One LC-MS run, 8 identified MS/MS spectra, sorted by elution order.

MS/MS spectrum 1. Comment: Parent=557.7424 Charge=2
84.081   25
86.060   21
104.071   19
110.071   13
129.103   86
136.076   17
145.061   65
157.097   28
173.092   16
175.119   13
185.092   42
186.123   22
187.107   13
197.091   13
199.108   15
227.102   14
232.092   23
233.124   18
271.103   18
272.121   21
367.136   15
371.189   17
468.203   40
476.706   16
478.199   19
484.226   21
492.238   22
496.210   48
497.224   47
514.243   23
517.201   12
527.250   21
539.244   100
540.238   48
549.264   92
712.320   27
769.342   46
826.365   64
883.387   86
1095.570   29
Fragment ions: 492.238 = y6 | 549.264 = y7 +G | 712.320 = y8 +Y | 769.342 = y9 +G | 826.365 = y10 +G | 883.387 = y11 +G | 145.061 = b2 +SG | 232.092 = b3 +S | 476.706 = y12-H2O(2+) | 271.103 = b4-H2O | 496.210 = b13-H2O(2+) | 186.123 = internal-GK | 84.081 = K-NH3 immonium | 136.076 = Y immonium
Assignment: SGSGGGYGGGSGKS (secure)
PTMs: none
Chemical formula: C43H67N15O20
Monoisotopic mass: 1113.4687 Da
Taxon: Homo sapiens

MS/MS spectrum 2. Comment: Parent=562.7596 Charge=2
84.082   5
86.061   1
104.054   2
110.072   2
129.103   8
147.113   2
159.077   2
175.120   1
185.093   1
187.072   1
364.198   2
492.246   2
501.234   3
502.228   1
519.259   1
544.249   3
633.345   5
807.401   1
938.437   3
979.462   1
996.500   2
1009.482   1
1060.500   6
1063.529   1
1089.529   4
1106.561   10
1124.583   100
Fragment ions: 147.113 = y1 +K | 807.401 = y6 | 938.437 = y7 +M | 1009.482 = y8 +A | 187.072 = b2 +DA | 129.103 = y1-H2O | 159.077 = a2 | 84.082 = K-NH3 immonium | 104.054 = M immonium
Assignment: DAMKQM(ox)QEK (probable)
PTMs: oxidation on M6
Chemical formula: C44H77N13O17S2
Monoisotopic mass: 1123.5002 Da
Taxon: Homo sapiens

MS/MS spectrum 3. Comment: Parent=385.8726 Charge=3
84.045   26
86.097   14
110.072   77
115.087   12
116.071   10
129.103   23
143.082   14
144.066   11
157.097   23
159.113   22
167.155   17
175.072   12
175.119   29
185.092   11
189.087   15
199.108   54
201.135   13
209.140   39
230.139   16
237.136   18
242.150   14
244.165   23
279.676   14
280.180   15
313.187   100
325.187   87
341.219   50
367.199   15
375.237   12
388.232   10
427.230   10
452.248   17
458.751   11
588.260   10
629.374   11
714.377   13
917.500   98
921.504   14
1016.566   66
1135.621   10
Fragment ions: 244.165 = y2 +PK | 341.219 = y3 +P | 588.260 = b5 | 129.103 = y1-H2O | 452.248 = y4-NH3 | 921.504 = y8-H2O | 189.087 = a2 | 84.045 = Q-NH3 immonium
Assignment: DTQKDVQPPK (probable)
PTMs: none
Chemical formula: C49H82N14O18
Monoisotopic mass: 1154.5932 Da
Taxon: Homo sapiens

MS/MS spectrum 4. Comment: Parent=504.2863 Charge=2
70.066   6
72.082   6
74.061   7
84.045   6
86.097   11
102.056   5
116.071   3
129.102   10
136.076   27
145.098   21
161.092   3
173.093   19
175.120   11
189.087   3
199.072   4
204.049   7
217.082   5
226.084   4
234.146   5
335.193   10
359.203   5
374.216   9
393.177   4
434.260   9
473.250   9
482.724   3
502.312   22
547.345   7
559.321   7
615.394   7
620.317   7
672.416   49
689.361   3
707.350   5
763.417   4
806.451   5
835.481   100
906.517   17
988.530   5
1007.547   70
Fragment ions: 175.120 = y1 +R | 374.216 = y3 +AQ | 502.312 = y4 +K | 615.394 = y5 +I | 672.416 = y6 +G | 835.481 = y7 +Y | 906.517 = y8 +A | 173.093 = b2 +TA | 393.177 = b4 +YG | 74.061 = a1 | 145.098 = a2 | 84.045 = Q-NH3 immonium | 86.097 = L/I immonium | 136.076 = Y immonium
Assignment: TAYGIKAQR (secure)
PTMs: none
Chemical formula: C44H74N14O13
Monoisotopic mass: 1006.5560 Da
Taxon: Homo sapiens

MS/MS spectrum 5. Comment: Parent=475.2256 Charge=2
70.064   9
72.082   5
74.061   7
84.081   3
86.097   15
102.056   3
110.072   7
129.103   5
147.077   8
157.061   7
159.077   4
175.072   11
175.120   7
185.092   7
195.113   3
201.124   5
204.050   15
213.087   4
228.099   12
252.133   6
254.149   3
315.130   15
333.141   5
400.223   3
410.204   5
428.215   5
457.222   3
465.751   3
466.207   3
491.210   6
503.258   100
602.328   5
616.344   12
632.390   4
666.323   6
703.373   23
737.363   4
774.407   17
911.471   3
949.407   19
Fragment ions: 175.120 = y1 +R | 466.207 = y4 +M(ox)SG | 666.323 = y6 +SI | 737.363 = y7 +A | 213.087 = b2 +DP | 602.328 = y6-CH4SO | 185.092 = a2 | 70.064 = P immonium | 86.097 = L/I immonium
Assignment: DPASIM(ox)SGR (probable)
PTMs: oxidation on M6
Chemical formula: C37H64N12O15S
Monoisotopic mass: 948.4335 Da
Taxon: Homo sapiens

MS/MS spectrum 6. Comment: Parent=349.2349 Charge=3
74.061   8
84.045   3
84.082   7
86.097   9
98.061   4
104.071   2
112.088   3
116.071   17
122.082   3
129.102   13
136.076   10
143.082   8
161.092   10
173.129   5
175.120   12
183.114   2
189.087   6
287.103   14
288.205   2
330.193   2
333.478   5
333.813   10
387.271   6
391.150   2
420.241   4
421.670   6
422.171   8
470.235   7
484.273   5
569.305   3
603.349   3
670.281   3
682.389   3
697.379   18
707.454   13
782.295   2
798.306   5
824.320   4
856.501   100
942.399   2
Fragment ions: 175.120 = y1 +R | 707.454 = y6 | 84.082 = K-NH3 immonium | 86.097 = L/I immonium | 112.088 = R-NH3 immonium
Assignment: KPLPPIKPR (probable)
PTMs: none
Chemical formula: C50H88N14O10
Monoisotopic mass: 1044.6808 Da
Taxon: Homo sapiens

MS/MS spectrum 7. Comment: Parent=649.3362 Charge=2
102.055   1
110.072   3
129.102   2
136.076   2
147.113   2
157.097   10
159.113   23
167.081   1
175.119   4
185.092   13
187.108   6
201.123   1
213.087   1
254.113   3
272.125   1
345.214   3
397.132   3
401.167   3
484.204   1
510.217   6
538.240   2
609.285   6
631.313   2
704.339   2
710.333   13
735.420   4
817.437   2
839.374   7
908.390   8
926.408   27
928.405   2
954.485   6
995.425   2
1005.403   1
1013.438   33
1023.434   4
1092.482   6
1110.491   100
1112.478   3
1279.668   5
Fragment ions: 147.113 = y1 +K | 345.214 = y3 +PT | 704.339 = y6 +TEE | 817.437 = y7 +L | 954.485 = y8 +H | 129.102 = y1-H2O | 213.087 = b2-H2O | 102.055 = a1 | 110.072 = H immonium
Assignment: ETIHLTEEPTK (probable)
PTMs: none
Chemical formula: C56H92N14O21
Monoisotopic mass: 1296.6561 Da
Taxon: Homo sapiens

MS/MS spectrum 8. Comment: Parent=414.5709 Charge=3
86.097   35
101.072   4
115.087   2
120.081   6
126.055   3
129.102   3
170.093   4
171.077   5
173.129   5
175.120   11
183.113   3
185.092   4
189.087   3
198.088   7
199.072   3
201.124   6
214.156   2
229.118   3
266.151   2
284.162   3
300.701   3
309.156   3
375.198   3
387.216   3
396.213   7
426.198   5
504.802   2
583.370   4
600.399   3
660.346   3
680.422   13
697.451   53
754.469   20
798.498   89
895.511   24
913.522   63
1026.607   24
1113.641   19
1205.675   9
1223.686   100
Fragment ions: 175.120 = y1 +R | 600.399 = y5 | 300.701 = y5(2+) | 697.451 = y6 +P | 798.498 = y7 +T | 913.522 = y8 +D | 1026.607 = y9 +I | 1113.641 = y10 +S | 583.370 = y5-NH3 | 680.422 = y6-NH3 | 895.511 = y8-H2O | 504.802 = y9-H2O(2+) | 198.088 = b2-H2O | 199.072 = b2-NH3 | 426.198 = b4-H2O | 101.072 = a1 | 173.129 = internal-SI-CO | 183.113 = internal-SI-H2O | 201.124 = internal-SI | 229.118 = internal-ID | 86.097 = L/I immonium
Assignment: QSIDTPGVIRR (secure)
PTMs: none
Chemical formula: C52H92N18O17
Monoisotopic mass: 1240.6888 Da
Taxon: Homo sapiens

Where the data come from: Organism: Homo sapiens. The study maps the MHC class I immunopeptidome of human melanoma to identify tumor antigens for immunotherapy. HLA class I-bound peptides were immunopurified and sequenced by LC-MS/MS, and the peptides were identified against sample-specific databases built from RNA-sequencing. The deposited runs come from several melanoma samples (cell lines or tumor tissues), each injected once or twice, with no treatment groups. Experimental condition: extract: MHC class I immunoprecipitated peptides. Digestion protocol: none (no protease). Note that the instrument was orbitrap.